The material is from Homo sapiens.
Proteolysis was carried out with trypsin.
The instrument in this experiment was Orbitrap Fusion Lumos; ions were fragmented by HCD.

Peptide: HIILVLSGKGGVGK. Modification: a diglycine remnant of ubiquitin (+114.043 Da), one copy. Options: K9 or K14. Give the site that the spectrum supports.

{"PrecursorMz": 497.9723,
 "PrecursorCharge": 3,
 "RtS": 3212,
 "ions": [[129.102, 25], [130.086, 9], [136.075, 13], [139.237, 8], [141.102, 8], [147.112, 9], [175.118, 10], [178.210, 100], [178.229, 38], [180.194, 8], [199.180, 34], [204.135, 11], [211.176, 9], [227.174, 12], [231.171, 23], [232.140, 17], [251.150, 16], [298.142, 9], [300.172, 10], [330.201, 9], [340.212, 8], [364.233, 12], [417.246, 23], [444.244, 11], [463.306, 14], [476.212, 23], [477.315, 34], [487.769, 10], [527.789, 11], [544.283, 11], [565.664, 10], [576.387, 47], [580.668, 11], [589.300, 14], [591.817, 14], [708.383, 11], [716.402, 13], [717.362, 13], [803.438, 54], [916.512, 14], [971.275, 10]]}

Modification site K9, peptide HIILVLSGK(+114.04)GGVGK. Fits K9, not K14: y1 at 147.112 and y2 at 204.135.

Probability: 99%
Interpreted peaks:
- 147.112: y1
- 204.135: y2
- 417.246: y5
- 330.201: y6^2
- 716.402: y7
- 803.438: y8
- 916.512: y9
- 251.150: b2
- 364.233: b3
- 477.315: b4
- 576.387: b5
- 129.102: y1-H2O
- 130.086: y1-NH3